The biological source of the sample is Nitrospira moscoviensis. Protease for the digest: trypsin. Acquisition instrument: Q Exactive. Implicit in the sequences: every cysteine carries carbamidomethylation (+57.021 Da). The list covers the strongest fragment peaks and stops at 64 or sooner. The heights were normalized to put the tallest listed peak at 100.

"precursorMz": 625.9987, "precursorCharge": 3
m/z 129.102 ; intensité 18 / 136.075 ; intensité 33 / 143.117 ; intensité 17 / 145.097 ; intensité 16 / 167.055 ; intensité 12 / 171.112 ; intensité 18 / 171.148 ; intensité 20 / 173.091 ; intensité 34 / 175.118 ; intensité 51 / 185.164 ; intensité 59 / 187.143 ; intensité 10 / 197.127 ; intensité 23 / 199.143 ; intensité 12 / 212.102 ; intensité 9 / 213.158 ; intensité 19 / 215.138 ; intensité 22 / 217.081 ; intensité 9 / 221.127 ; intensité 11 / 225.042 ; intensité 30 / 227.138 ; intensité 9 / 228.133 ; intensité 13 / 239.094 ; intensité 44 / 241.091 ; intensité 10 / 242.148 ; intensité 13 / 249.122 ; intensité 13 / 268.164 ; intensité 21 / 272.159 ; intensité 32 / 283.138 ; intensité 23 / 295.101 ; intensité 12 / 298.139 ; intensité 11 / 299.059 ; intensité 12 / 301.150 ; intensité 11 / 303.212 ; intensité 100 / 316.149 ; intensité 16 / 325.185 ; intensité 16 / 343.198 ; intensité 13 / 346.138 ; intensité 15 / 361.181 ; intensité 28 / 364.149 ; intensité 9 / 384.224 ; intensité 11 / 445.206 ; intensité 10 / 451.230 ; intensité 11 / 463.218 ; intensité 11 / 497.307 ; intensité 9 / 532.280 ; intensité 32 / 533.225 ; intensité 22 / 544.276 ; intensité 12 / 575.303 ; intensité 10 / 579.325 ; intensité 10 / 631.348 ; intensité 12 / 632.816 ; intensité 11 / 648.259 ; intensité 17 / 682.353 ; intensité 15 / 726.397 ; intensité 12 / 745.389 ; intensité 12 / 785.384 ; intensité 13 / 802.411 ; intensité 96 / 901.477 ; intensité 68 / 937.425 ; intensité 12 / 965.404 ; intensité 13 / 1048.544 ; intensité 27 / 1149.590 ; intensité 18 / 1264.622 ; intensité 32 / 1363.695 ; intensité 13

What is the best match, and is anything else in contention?
GAITAVVDTFVGNVGGDKR
How sure: 99%
Competing matches: nothing close

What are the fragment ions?
303.21: y2, 802.41: y8, 901.48: y9, 175.12: y1, 173.09: int(TA), 272.16: int(TAV), 1264.62: y12, 532.28: y5, 1048.54: y10, 197.13: int(IT-H2O), 215.14: int(IT), 171.15: int(VV-CO), 1149.59: y11, 171.11: int(AV), 143.12: int(AV-CO), 145.10: int(TA-CO), 325.19: b4-H2O, 316.15: int(VDT), 682.35: y13^2, 346.14: int(DTF-H2O), 242.15: b3, 785.38: y8-NH3, 343.20: b4, 249.12: int(TF), 1363.70: y13, 745.39: y7, 631.35: y6, 199.14: int(VV), 301.15: int(GDK), 632.82: y12^2, 221.13: int(TF-CO), 298.14: int(VDT-H2O), 463.22: int(VDTF), 575.30: y11^2, 187.14: int(IT-CO), 364.15: int(DTF), 217.08: int(DT)

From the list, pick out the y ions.
y1, y2, y5, y6, y7, y8, y9, y10, y11, y12 and y13.

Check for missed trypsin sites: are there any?
1, namely after K18.

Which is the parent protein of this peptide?
Group 1 truncated hemoglobin (NITMOv2_1993, A0A0K2GBU2), residues 40 to 58.

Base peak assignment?
The ion y2 gives the peak at m/z 303.212; it corresponds to the last 2 residues (KR), charge 1+.